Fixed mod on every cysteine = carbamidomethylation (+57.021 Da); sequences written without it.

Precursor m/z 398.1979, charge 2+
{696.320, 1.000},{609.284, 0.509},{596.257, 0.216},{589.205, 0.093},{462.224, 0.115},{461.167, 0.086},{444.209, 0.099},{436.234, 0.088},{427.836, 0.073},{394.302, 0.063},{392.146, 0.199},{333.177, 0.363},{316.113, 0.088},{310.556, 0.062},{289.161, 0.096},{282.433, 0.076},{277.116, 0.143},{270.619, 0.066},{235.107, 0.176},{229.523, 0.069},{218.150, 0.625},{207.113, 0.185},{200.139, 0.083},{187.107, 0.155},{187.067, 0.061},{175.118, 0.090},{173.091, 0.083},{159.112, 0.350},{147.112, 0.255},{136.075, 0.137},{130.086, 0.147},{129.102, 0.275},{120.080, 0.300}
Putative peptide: VSFEDAK, probability 99%
Modifications: none
Formula: C35H54N8O13
Theoretical neutral mass: 794.3810 Da
Precursor mass error: +0.3 ppm
Intensity explained: 79%
Cleavages seen: 6 of 6
Precursor neutral mass: 794.381 Da
Residues the ladder does not order: none
Labelled peaks:
120.080,imm. F
129.102,y1-18
130.086,y1-17
147.112,y1
159.112,a2
187.107,b2
200.139,y2-18
207.113,int(SF-28)
218.150,y2
235.107,int(SF)
277.116,int(FE)
316.113,int(EDA)
333.177,y3
392.146,int(FED)
444.209,y4-18
462.224,y4
609.284,y5
696.320,y6

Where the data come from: Digestion enzyme: trypsin. Acquisition: HCD on Q Exactive HF.